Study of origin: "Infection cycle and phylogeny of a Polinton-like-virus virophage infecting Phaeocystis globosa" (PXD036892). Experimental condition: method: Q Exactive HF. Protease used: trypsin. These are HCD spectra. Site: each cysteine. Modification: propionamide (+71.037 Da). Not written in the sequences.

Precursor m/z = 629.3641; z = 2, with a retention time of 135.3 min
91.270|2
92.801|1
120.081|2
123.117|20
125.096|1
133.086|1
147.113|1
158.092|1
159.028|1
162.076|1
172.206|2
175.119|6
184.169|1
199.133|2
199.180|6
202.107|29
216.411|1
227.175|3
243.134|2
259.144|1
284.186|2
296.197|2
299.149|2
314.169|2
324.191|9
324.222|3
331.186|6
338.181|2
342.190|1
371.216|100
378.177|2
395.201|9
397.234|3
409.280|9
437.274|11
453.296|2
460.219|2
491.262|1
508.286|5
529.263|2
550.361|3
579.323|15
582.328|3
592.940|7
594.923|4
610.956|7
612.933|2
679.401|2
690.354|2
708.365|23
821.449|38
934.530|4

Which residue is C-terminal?
Arginine, symbol R.

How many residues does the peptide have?
The peptide has 11 residues.

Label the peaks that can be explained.
158.09 y1-NH3; 175.12 y1; 296.20 a3; 314.17 internal LEA; 324.19 b3; 338.18 y2; 378.18 y3-NH3; 395.20 y3; 409.28 a4; 437.27 b4; 491.26 y4-NH3; 508.29 y4; 550.36 b5; 579.32 y5; 679.40 b6; 690.35 y6-H2O; 708.37 y6; 821.45 y7; 934.53 y8

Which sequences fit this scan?
(pyro)-QVLILEALGYR, 0.99

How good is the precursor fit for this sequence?
Calc. m/z 629.3637, error +0.6 ppm.

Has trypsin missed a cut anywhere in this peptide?
No missed cleavages.

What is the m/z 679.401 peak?
The annotation at m/z 679.401 is b6, which stands for the first 6 residues (QVLILE), charge 1+.